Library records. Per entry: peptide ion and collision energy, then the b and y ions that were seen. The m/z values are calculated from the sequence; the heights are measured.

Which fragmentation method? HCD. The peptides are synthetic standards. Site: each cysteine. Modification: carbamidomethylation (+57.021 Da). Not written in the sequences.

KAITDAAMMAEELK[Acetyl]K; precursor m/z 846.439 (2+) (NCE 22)
147.11 / 82 y1
313.22 / 65 b3
317.22 / 82 y2
414.27 / 19 b4
430.30 / 20 y3
529.30 / 100 b5
559.34 / 67 y4
600.34 / 37 b6
671.37 / 86 b7
688.39 / 64 y5
759.42 / 75 y6
802.41 / 35 b8
890.47 / 98 y7
933.45 / 34 b9
1021.51 / 88 y8
1092.54 / 86 y9
1163.58 / 86 y10
1278.61 / 66 y11
1375.66 / 63 b13
1379.65 / 94 y12
1492.74 / 34 y13
1545.77 / 61 b14
1563.78 / 31 y14

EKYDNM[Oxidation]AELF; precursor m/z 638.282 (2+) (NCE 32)
166.09 / 100 y1
258.14 / 3 b2
279.17 / 44 y2
399.16 / 7 b6++
421.21 / 6 b3
434.68 / 5 b7++
499.20 / 2 b8++
536.24 / 5 b4
650.28 / 7 b5
797.31 / 11 b6
868.35 / 16 b7
997.39 / 34 b8
1110.48 / 6 b9

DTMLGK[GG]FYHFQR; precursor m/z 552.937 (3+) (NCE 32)
175.12 / 11 y1
217.08 / 26 b2
294.16 / 4 y4++
303.18 / 8 y2
348.12 / 7 b3
375.69 / 3 y5++
449.22 / 5 y6++
450.25 / 22 y3
570.29 / 24 y7++
587.30 / 28 y4
598.80 / 100 y8++
655.34 / 77 y9++
720.86 / 37 y10++
750.37 / 26 y5
897.44 / 39 y6
1196.60 / 8 y8

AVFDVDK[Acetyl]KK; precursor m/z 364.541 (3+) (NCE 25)
147.11 / 3 y1
171.11 / 12 b2
223.16 / 5 y3++
275.21 / 4 y2
330.21 / 20 y5++
387.72 / 19 y6++
445.31 / 10 y3
461.26 / 100 y7++
510.79 / 9 y8++
560.34 / 21 y4
647.30 / 1 b6
659.41 / 29 y5
774.44 / 30 y6
921.50 / 2 y7

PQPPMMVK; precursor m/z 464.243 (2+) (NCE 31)
147.11 / 7 y1
226.12 / 40 b2
246.18 / 3 y2
303.16 / 1 y5++
351.69 / 6 y6++
377.22 / 4 y3
508.26 / 4 y4
551.26 / 2 b5
605.31 / 19 y5
682.31 / 3 b6
702.37 / 100 y6

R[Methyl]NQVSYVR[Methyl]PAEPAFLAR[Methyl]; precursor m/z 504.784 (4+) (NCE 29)
189.13 / 6 y1
207.12 / 4 b3++
256.65 / 1 b4++
260.17 / 13 y2
260.67 / 5 y4++
285.17 / 4 b2
300.17 / 5 b5++
344.71 / 11 y6++
373.26 / 25 y3
413.23 / 23 b3
512.29 / 7 b4
516.29 / 3 b8++
520.32 / 45 y4
578.34 / 1 y10++
591.36 / 15 y5
599.33 / 4 b5
600.34 / 5 b10++
627.87 / 4 y11++
664.86 / 100 b11++
688.41 / 9 y6
709.40 / 10 y12++
713.38 / 1 b12++
748.90 / 28 b13++
752.92 / 24 y13++
822.44 / 6 b14++

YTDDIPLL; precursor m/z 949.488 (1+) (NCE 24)
245.19 / 1 y2
265.12 / 1 b2
342.24 / 100 y3
380.15 / 2 b3
455.32 / 2 y4
495.17 / 22 b4
608.26 / 52 b5
705.31 / 6 b6
818.39 / 9 b7

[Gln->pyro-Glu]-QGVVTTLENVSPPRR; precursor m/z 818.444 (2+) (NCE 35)
175.12 / 100 y1
268.13 / 15 b3
367.20 / 57 b4
413.24 / 66 y7++
428.27 / 7 y3
468.25 / 45 b5
477.76 / 7 y8++
525.33 / 51 y4
569.29 / 10 b6
584.83 / 26 y10++
612.36 / 36 y5
635.35 / 37 y11++
682.38 / 10 b7
684.88 / 18 y12++
711.43 / 10 y6
734.42 / 3 y13++
811.42 / 10 b8
825.47 / 29 y7
954.51 / 21 y8
1024.53 / 14 b10
1067.60 / 17 y9
1168.64 / 21 y10
1208.62 / 4 b12
1269.69 / 17 y11
1461.77 / 20 b14

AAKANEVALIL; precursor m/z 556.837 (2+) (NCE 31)
132.10 / 15 y1
245.19 / 47 y2
271.18 / 2 b3
293.15 / 1 b6++
342.21 / 3 b4
342.69 / 16 b7++
358.27 / 1 y3
378.21 / 35 b8++
434.75 / 8 b9++
456.26 / 2 b5
585.30 / 12 b6
684.37 / 17 b7
755.40 / 82 b8
868.49 / 100 b9
981.57 / 7 b10

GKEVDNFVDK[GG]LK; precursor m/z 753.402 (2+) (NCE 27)
147.11 / 33 y1
186.12 / 67 b2
260.20 / 20 y2
315.17 / 40 b3
414.23 / 38 b4
502.33 / 40 y3
529.26 / 47 b5
617.36 / 47 y4
660.84 / 9 y10++
680.35 / 8 b11++
716.43 / 33 y5
724.89 / 34 y11++
790.37 / 14 b7
863.50 / 36 y6
977.54 / 70 y7
1004.47 / 24 b9
1092.57 / 100 y8
1191.64 / 77 y9
1246.61 / 14 b10
1320.68 / 76 y10
1359.69 / 18 b11